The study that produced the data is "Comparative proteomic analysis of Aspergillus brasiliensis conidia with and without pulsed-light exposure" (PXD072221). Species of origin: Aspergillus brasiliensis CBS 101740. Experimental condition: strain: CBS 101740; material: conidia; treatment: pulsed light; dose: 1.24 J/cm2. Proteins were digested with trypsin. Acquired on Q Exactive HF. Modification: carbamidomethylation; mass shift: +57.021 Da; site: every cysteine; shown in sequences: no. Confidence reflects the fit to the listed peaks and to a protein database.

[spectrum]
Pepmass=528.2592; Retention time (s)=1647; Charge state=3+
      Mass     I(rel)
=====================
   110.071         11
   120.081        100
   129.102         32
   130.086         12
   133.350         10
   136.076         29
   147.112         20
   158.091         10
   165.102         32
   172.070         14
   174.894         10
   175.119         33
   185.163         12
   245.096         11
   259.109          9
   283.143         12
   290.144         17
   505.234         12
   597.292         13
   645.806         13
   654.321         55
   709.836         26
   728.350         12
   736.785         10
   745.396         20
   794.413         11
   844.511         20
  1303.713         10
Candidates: {"FQNAIYRGDVEDR": "strong, 90%"}
Modifications: none | Calculated monoisotopic mass: 1581.7536 Da | Precursor error: +1.4 ppm | Share of listed intensity explained: 55% | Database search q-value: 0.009 | From protein: Coatomer subunit alpha (ASPBRDRAFT_196184, A0A1L9UK38) | Position in protein: 745-757 | Neutral mass: 1581.756 Da | Residues whose order the peaks leave open: F1-Q2, A4-I5, Y6-E11
Fragment annotation: 120.08 = imm. F; 136.08 = imm. Y; 158.09 = y1-17; 175.12 = y1; 259.11 = b2-17; 290.14 = y2; 505.23 = y8^2+; 597.29 = y10^2+; 645.81 = y11-17^2+; 654.32 = y11^2+; 709.84 = y12-17^2+